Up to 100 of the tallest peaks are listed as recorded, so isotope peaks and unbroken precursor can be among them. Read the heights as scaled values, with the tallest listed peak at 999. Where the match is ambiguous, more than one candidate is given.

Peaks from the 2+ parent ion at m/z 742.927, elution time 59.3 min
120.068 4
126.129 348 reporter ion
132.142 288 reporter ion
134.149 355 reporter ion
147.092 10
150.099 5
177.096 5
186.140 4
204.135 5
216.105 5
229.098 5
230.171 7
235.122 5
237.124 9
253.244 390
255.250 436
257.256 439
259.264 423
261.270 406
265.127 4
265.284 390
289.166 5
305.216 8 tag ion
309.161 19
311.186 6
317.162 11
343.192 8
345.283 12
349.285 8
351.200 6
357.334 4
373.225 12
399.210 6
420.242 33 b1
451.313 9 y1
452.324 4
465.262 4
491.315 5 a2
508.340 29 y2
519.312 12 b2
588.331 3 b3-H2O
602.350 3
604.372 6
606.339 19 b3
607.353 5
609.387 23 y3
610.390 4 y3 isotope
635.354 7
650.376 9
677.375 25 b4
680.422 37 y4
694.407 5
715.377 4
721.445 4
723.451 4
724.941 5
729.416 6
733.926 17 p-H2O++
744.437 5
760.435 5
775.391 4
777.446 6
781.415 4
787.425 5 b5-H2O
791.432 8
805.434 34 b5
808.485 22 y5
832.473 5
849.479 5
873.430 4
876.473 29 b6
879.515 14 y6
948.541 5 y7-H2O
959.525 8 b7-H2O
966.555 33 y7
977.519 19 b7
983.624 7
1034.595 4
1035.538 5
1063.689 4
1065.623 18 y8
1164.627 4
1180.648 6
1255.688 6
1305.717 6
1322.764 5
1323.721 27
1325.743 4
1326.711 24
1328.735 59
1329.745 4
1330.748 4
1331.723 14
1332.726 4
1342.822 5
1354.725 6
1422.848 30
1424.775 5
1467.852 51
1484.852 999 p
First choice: (+304.21)-DVSAQATGK(+304.21)
Certainty: 90%
Theoretical neutral mass: 1483.8492 Da
Backbone bonds with an ion: 8 of 8
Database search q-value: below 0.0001

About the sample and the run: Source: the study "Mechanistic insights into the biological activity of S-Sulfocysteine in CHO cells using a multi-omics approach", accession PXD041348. The sample was obtained from Cricetulus griseus. The sample: run type: fraction series; strain: CHO-K1 GS; material: cells; extract: tryptic peptides, high pH reversed-phase fraction; fraction: fraction 3. Proteolysis was carried out with trypsin. For these measurements the instrument was timsTOF Pro.